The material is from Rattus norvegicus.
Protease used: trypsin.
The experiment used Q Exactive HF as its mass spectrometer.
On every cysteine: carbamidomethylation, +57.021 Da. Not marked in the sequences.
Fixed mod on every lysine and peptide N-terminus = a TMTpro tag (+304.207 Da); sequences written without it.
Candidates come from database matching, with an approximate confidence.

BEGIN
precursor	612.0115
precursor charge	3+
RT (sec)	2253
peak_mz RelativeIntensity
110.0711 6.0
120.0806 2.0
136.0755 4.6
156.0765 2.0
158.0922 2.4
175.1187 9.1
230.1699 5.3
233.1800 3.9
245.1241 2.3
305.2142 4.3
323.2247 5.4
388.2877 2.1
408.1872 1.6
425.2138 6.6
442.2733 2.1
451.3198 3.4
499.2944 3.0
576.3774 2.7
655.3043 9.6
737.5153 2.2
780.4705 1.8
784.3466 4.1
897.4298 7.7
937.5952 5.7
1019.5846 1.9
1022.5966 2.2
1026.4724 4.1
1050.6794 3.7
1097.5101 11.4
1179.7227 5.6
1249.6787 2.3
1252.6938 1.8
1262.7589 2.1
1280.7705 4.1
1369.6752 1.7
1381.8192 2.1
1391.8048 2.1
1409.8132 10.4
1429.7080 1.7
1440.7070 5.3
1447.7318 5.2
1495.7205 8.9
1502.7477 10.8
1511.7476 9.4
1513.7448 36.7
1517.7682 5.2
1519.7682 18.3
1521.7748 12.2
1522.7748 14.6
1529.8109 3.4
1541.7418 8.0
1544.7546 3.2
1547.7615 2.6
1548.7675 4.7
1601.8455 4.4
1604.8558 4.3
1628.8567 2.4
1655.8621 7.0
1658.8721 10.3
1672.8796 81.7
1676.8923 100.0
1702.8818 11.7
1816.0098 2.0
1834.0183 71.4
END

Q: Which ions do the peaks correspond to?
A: Imm-Y at 136.0755; y1-17 at 158.0922; y1 at 175.1187; y2-17 at 245.1241; intact tag at 305.2142; y3-17 at 408.1872; y3 at 425.2138; y5 at 655.3043; b1 at 737.5153; y6 at 784.3466; y7 at 897.4298; b3 at 937.5952; y8 at 1026.4724; b4 at 1050.6794; y9 at 1097.5101; b5 at 1179.7227; b6-18 at 1262.7589; b6 at 1280.7705; a7 at 1381.8192; b7-18 at 1391.8048; b7 at 1409.8132; precursor at 1834.0183

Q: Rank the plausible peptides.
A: KAEIETEYSR
Confidence: secure, 99%

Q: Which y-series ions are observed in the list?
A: y1, y3, y5, y6, y7, y8 and y9.

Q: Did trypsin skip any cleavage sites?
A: After K1; 1 in total.